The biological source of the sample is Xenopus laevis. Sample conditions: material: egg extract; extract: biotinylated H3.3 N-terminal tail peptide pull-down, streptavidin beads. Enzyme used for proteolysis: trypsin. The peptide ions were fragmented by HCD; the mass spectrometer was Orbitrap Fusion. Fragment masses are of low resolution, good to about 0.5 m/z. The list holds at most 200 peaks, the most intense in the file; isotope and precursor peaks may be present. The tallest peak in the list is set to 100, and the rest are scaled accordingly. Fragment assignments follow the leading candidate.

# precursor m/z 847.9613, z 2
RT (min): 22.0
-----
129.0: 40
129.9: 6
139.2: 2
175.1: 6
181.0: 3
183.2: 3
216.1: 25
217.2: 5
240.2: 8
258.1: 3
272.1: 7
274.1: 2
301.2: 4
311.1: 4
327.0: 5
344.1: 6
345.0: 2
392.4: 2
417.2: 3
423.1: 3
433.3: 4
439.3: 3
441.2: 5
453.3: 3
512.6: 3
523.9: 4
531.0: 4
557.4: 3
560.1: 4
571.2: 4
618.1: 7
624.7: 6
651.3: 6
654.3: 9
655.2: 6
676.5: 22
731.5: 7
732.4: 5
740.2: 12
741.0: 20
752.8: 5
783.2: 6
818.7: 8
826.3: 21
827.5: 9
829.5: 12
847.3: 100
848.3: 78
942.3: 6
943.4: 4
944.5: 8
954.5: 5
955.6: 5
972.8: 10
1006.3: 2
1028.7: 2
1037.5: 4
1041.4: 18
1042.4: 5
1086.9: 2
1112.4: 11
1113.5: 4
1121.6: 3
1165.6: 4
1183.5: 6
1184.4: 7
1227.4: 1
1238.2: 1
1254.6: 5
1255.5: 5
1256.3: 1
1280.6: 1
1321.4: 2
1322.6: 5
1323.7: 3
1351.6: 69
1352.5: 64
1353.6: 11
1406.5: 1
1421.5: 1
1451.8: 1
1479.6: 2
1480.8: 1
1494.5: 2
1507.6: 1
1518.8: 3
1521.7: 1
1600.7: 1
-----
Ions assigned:
175.1	y1
216.1	b2
327.0	b3-NH3
344.1	b3
423.1	b4-H2O
441.2	b4
654.3	b7
676.5	y14++
740.2	y15++
826.3	y8
827.5	y8 iso1
1037.5	b11
1041.4	y10
1042.4	y10 iso1
1112.4	y11
1113.5	y11 iso1
1183.5	y12
1254.6	y13
1351.6	y14
1352.5	y14 iso1
1479.6	y15
Possible identities:
- SQKPAAASQPAIEVAAR - almost certain
Modifications: none; Formula: C72H123N23O24; Calculated mass: 1693.9111 Da; Error: -1.8 ppm; Intensity explained: 38%; Bonds covered: 9 of 16; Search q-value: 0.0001; Precursor neutral mass: 1693.908 Da; Residues whose order the peaks leave open: S1-Q2, S8-Q9, P10-A11, I12-A16